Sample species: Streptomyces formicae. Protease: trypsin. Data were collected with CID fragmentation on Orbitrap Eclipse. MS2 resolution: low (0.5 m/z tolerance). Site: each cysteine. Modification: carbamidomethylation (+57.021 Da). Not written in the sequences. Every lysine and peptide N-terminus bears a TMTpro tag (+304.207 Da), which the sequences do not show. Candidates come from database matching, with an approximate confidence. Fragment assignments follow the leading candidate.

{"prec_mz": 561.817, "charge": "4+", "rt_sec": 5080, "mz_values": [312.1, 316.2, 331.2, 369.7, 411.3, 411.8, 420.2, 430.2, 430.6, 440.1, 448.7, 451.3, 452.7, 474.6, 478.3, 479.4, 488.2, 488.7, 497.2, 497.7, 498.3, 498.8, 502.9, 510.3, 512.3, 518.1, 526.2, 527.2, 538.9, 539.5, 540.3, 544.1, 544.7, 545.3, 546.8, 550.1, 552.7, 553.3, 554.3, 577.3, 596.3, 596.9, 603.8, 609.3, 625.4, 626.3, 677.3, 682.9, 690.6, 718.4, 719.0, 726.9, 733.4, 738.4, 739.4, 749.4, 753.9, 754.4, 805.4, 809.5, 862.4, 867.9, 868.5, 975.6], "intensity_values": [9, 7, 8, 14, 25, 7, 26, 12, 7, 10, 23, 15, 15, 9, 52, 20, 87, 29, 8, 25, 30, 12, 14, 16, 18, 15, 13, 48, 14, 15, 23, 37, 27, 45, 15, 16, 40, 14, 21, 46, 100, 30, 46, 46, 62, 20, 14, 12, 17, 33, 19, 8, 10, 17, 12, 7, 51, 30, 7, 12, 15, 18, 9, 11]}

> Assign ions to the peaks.
312.1 -> y2+; 411.3 -> y3+; 510.3 -> y4+; 625.4 -> y5+; 738.4 -> y6+; 809.5 -> y7+; 527.2 -> y9++; 609.3 -> y16+++; 420.2 -> b1+; 498.3 -> b6++; 546.8 -> b7++; 596.3 -> b8++; 718.4 -> b10++; 753.9 -> b11++; 867.9 -> b13++; 749.4 -> b4-H2O+; 626.3 -> y5+ isotope

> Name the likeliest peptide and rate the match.
DLPHEVPVPFALDVVHR
Probability correct: 0.99

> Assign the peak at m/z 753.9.
That peak, m/z 753.9, is b11++: the first 11 residues (DLPHEVPVPFA), charge 2+.

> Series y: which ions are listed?
y2, y3, y4, y5, y6, y7, y9 and y16.

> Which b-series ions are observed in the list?
b1, b6, b7, b8, b10, b11 and b13.

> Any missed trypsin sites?
The peptide contains none.